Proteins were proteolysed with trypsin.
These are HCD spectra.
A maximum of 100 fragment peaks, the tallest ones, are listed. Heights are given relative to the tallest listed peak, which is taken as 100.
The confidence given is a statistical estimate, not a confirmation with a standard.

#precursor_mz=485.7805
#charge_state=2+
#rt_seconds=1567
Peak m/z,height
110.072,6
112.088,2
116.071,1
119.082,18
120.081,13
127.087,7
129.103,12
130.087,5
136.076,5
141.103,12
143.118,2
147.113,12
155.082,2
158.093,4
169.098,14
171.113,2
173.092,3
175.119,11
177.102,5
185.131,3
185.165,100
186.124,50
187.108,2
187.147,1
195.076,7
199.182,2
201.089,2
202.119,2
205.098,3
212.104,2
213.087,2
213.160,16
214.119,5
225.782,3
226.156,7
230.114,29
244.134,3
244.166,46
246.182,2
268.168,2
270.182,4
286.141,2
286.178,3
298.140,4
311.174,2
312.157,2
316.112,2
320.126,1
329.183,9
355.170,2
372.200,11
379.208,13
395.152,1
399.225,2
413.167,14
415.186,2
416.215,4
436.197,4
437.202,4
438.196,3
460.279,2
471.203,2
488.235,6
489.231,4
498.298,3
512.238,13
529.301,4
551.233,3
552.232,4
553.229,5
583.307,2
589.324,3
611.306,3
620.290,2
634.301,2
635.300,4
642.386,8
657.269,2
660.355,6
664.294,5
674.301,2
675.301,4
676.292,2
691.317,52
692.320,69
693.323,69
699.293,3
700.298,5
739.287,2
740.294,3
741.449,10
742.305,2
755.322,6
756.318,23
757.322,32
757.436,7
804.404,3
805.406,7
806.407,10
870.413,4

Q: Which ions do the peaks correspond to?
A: 244.166 is y2; 230.114 is b2; 147.113 is y1; 129.103 is y1-H2O; 741.449 is y7; 329.183 is b3; 642.386 is y6; 226.156 is y2-H2O; 130.087 is y1-NH3; 529.301 is y5; 416.215 is y4; 202.119 is a2; 312.157 is b3-NH3; 212.104 is b2-H2O; 213.087 is b2-NH3; 311.174 is b3-H2O

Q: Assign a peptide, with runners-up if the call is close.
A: TQVLIGDPK (prob. 99%)

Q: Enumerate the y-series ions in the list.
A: y1, y2, y4, y5, y6 and y7.

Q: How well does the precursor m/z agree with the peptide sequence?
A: A theoretical m/z of 485.7820 puts the error at -3.1 ppm.